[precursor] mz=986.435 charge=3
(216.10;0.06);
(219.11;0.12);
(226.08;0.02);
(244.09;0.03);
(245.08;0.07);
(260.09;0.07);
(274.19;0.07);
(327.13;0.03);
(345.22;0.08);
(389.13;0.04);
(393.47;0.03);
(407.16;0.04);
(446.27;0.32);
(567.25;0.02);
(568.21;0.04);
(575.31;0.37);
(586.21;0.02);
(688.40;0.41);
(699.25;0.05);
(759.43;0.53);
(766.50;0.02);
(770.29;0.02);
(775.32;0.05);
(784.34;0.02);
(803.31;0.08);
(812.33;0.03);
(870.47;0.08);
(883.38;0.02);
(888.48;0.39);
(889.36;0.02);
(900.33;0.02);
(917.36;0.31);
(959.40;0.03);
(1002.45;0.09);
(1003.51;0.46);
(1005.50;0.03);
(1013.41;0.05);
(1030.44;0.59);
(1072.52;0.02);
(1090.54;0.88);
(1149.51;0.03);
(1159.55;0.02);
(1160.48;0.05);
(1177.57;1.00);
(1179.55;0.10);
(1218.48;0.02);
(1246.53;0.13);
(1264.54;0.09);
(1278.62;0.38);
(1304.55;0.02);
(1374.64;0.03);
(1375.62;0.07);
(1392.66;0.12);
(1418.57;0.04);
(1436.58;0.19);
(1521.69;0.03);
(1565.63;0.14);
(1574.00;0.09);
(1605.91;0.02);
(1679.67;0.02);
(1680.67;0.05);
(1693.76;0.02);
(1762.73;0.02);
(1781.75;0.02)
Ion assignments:
274.19,y2
345.22,y3
446.27,y4
575.31,y5
688.40,y6
759.43,y7
888.48,y8
1003.51,y9
1090.54,y10
1177.57,y11
1278.62,y12
1392.66,y13
1521.69,y14
1693.76,y16
219.11,b2
803.31,b7
917.36,b8
1030.44,b9
1264.54,b11
1436.58,b13
1565.63,b14
1679.67,b15
870.47,y8-H2O
1072.52,y10-H2O
1159.55,y11-H2O
1374.64,y13-H2O
900.33,b8-NH3
1013.41,b9-NH3
1160.48,b10-NH3
1246.53,b11-H2O
1304.55,b12-NH3
1418.57,b13-H2O
1762.73,b16-H2O
775.32,a7
889.36,a8
1002.45,a9
216.10,int NT
226.08,int EN-H2O
244.09,int EN
245.08,int DE
260.09,int SGD
389.13,int SGDE
407.16,int FSGD
Peptide candidates:
#1 FAMNSDHNIFSGDENTSSDEALETAVR - 99%
PTMs: none | Calculated monoisotopic mass: 2956.2781 Da | Matched intensity: 91% | Protein match: MICOS complex subunit MIC60 (A0A3Q0KGG3) | Taxon: Schistosoma mansoni | Residues whose order the peaks leave open: F1-A2, M3-H7, F10-S11, G12-D13, V26-R27

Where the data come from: The sample derives from Schistosoma mansoni. Recorded for this sample: material: esophageal fragment; time: adult, 45 days after mouse infection. Proteins were digested with trypsin.